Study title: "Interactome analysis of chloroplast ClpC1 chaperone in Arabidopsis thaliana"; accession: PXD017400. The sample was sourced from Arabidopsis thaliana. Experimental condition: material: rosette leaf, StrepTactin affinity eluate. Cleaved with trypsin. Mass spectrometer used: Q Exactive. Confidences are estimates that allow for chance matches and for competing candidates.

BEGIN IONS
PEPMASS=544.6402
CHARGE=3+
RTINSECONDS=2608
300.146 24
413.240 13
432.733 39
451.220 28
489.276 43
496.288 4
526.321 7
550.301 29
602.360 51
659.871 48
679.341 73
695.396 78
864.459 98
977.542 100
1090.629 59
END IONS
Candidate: EIGELIAKAM[Oxidation]EKVGK
Match confidence: 90%
Other candidates: nothing close
Molecular formula: C71H126N18O23S
Explained intensity: 50%
Bond coverage: 4 of 14
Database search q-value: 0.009
Matched peaks: y9 (977.542) | y9++ (489.276) | y10 (1090.629) | y11++ (602.360) | y13++ (695.396) | internal IGEL (413.240)